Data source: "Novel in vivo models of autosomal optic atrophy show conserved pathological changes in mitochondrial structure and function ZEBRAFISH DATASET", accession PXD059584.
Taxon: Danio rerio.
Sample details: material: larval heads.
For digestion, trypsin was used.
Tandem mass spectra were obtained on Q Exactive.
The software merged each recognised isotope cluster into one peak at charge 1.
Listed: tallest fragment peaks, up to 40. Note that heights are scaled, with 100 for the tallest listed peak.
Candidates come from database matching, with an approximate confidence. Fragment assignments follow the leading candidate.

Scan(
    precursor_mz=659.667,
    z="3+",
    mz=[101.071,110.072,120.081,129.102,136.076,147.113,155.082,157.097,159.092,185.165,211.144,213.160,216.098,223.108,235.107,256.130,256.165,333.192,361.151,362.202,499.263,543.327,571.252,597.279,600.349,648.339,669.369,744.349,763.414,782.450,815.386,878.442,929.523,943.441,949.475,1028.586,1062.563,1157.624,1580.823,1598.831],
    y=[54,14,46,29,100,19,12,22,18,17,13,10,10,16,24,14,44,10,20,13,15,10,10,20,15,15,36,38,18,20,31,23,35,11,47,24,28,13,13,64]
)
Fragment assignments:
y1 +K	147.113
y3 +SQ	362.202
y4 +H	499.263
y6 +GL	669.369
y7 +L	782.450
y8 +F	929.523
y9 +V	1028.586
y10 +E	1157.624
y14	1598.831
y1-H2O	129.102
y14-H2O	1580.823
b3-H2O	361.151
a2	223.108
int PG	155.082
int SQ	216.098
int PGT	256.130
int PGTWE	571.252
imm Q	101.071
imm H	110.072
imm F	120.081
imm Y	136.076
imm W	159.092
Likeliest peptide: YSQPGTWEVFLGLHSQK
Estimated confidence: near certain
Alternatives: none in contention
Modifications: none | Matched intensity: 60% | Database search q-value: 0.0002 | Protein match: Suppressor of tumorigenicity 14 protein homolog (st14a, A0A8M1N8U6) | Residues: 648-664 | Taxon: Danio rerio | Precursor neutral mass: 1975.979 Da